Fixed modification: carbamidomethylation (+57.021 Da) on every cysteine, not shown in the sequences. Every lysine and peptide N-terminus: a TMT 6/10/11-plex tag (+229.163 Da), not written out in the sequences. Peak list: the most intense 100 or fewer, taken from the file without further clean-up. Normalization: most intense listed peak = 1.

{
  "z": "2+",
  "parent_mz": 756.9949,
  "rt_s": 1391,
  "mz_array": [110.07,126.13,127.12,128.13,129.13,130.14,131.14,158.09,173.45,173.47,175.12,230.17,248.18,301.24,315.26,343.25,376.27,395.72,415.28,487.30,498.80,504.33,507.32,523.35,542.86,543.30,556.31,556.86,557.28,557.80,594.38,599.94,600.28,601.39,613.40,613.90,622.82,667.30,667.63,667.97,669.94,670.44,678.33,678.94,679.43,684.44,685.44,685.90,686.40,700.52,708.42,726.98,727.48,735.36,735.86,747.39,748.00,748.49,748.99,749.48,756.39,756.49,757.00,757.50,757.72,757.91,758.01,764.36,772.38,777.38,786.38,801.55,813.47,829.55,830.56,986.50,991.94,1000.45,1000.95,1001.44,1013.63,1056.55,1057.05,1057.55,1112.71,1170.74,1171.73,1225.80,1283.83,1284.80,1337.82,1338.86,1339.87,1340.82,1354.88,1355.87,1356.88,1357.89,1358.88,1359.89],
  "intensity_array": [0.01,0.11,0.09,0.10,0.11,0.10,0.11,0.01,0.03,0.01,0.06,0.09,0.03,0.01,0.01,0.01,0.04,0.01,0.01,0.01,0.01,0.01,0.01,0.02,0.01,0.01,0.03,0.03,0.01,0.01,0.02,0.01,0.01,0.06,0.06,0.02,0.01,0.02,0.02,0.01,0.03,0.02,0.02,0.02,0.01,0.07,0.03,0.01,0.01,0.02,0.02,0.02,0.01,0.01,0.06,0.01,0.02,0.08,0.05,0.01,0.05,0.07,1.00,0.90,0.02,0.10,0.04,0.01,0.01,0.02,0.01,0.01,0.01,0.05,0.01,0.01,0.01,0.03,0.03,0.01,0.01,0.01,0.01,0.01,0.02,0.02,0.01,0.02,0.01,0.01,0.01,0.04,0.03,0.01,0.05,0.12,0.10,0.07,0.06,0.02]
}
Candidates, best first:
  LKEPSVLLR [99%]
Modified residues: only the fixed ones; Formula: C64[13C]8H127N15[15N]2O17; Theoretical neutral mass: 1511.9805 Da; Precursor error: -3.5 ppm; Share of listed intensity explained: 68%; Bond coverage: 7 of 8; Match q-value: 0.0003; Order not shown by the fragments: P4-S5
Fragment annotation: {"126.13": "reporter", "127.12": "reporter", "128.13": "reporter", "129.13": "reporter", "130.14": "reporter", "131.14": "reporter", "158.09": "y1-NH3", "175.12": "y1", "230.17": "cleaved tag", "315.26": "a1", "343.25": "b1", "507.32": "b5(2+)", "556.86": "b6(2+)", "613.40": "b7(2+)", "613.90": "b7(2+) M+1", "669.94": "b8(2+)", "670.44": "b8(2+) M+1", "684.44": "y6", "685.44": "y6 M+1", "700.52": "b2", "748.00": "p-H2O(2+)", "748.49": "p-NH3(2+)", "748.99": "p-NH3(2+) M+1", "757.00": "p(2+)", "757.50": "p(2+) M+1", "758.01": "p(2+) M+2", "801.55": "a3", "813.47": "y7", "829.55": "b3", "830.56": "b3 M+1", "1013.63": "b5", "1112.71": "b6", "1170.74": "y8", "1225.80": "b7", "1338.86": "b8"}

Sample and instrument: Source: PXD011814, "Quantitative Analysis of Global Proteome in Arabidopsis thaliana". Sample: Arabidopsis thaliana. Experimental condition: material: seedling. Proteolysis: trypsin. The mass spectrometer used was Q Exactive, with HCD as the fragmentation method.